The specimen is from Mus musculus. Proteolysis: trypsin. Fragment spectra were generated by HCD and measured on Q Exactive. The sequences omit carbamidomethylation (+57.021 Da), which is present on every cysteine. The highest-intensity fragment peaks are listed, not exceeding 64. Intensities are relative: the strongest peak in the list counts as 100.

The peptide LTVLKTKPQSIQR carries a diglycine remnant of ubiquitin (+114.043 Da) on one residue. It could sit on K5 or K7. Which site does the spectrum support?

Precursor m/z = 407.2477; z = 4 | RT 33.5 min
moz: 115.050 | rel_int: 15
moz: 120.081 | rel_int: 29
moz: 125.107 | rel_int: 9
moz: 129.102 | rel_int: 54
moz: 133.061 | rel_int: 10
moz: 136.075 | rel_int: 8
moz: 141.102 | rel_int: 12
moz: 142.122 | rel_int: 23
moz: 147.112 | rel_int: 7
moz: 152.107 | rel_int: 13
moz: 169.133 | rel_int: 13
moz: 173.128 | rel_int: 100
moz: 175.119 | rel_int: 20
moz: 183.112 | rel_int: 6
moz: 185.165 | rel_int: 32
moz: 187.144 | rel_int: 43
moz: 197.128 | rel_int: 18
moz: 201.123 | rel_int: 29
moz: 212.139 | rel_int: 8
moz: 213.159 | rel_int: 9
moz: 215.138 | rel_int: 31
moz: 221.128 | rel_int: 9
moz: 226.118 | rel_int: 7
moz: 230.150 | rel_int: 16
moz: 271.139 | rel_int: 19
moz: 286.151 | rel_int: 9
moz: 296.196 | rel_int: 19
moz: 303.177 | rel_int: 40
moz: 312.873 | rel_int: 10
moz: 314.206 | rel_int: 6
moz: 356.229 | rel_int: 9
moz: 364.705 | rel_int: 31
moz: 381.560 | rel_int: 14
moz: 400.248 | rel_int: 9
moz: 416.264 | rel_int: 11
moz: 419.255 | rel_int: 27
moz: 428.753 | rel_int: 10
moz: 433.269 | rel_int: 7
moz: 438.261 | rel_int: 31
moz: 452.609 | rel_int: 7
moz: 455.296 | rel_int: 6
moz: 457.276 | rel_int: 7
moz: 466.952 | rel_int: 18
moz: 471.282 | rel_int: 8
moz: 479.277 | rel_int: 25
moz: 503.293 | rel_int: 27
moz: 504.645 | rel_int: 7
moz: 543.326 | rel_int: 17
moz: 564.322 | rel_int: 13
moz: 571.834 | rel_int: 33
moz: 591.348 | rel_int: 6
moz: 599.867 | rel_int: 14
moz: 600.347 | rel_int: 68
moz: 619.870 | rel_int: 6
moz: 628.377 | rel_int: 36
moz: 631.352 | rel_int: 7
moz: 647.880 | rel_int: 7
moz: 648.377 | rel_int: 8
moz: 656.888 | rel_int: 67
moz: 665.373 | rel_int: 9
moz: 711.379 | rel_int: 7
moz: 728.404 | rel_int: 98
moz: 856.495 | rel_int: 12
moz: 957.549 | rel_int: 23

The ion evidence from y8^2 at 479.277, y7 at 856.495 and y8 at 957.549 matches a modified K5 and not a modification on K7. The site turns out to be K5: LTVLK[GG]TKPQSIQR.

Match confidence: 99%
Annotated peaks:
TV-CO internal 173.13
y1 175.12
TV-H2O internal 183.11
VL-CO internal 185.17
a2 187.14
b2-H2O 197.13
TV internal 201.12
TK-H2O internal 212.14
VL internal 213.16
b2 215.14
PQ internal 226.12
TK internal 230.15
y2-NH3 286.15
b3-H2O 296.20
y2 303.18
b3 314.21
LK[GG] internal 356.23
y6^2 364.71
y3 416.26
y7^2 428.75
y10^3 438.26
VLK[GG] internal 455.30
LK[GG]T internal 457.28
y11^3 471.28
y8^2 479.28
y4 503.29
y9^2 600.35
y5 631.35
y10-H2O^2 647.88
y10-NH3^2 648.38
y10^2 656.89
y6-NH3 711.38
y6 728.40
y7 856.50
y8 957.55